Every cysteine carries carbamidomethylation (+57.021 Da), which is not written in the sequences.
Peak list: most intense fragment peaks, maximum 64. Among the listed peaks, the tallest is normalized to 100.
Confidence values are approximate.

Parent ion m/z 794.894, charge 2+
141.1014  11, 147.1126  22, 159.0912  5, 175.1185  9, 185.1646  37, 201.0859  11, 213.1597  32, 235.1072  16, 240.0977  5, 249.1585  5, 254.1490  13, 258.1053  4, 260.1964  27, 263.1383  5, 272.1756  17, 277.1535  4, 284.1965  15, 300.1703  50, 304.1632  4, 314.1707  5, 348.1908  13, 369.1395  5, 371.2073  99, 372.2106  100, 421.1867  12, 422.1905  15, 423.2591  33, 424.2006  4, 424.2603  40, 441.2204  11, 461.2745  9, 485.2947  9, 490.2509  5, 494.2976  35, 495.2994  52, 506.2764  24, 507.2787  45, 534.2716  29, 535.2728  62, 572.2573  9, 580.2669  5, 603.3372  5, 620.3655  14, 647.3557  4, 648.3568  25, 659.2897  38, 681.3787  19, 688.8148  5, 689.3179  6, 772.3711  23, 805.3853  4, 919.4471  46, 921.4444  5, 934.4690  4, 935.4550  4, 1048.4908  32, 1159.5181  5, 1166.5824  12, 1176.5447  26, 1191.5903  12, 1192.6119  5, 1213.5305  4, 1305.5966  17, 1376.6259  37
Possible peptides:
#1 VLAEQEFLSMHER (0.99)
Modified residues: none
Calculated monoisotopic mass: 1587.7715 Da
Bond coverage: 11 of 12
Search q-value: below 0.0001
Neutral mass: 1587.773 Da
Marked peaks:
* 175.12 = y1
* 185.16 = a2
* 213.16 = b2
* 284.20 = b3
* 304.16 = y2
* 314.17 = LAE internal
* 348.19 = FLS internal
* 424.20 = y3-NH3
* 441.22 = y3
* 572.26 = y4
* 580.27 = y9-NH3++
* 659.29 = y5
* 688.81 = y11++
* 689.32 = y11++ M+1
* 772.37 = y6
* 919.45 = y7
* 1048.49 = y8
* 1159.52 = y9-NH3
* 1176.54 = y9
* 1305.60 = y10
* 1376.63 = y11

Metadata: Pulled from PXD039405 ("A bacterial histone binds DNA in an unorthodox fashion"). Recorded for this sample: organism: Bdellovibrio bacteriovorus; material: cells; extract: whole cell extract; method: Q Exactive, HCD, 120 min gradient. Peptides were generated by digestion with trypsin. The data were collected using HCD fragmentation.